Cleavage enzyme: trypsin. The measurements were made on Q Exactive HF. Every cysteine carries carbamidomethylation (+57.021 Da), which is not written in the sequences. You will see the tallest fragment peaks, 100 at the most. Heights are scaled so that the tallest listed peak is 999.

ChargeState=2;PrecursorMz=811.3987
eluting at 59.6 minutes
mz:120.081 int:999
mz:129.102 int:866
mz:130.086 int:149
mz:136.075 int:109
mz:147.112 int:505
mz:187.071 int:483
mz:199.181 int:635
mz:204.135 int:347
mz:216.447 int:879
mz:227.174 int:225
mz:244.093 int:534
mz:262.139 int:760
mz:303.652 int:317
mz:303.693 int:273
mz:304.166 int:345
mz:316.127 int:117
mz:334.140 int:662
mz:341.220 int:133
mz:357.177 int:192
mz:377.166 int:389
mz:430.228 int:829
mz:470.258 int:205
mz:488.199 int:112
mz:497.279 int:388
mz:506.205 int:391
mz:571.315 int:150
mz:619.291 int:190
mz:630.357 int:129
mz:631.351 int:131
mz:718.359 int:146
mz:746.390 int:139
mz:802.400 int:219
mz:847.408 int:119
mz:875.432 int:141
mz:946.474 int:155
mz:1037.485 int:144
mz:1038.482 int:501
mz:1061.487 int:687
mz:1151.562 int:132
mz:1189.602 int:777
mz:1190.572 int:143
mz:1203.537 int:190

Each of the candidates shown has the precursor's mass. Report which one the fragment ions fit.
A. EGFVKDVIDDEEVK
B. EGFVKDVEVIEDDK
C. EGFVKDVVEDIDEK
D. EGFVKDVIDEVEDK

Answer: B
Totals of matched b and y ions: 9 for A, 12 for B, 9 for C and 10 for D.

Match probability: 99%
Annotated peaks: 120.08: F immonium | 129.10: y1-H2O | 1189.60: y10 | 262.14: y2 | 1061.49: y9 | 334.14: b3 | 147.11: y1 | 187.07: b2 | 506.21: y4 | 377.17: y3 | 304.17: internal-GFV | 802.40: precursor-H2O++ | 619.29: y5 | 946.47: y8 | 130.09: y1-NH3 | 718.36: y6 | 847.41: y7 | 316.13: b3-H2O | 488.20: y4-H2O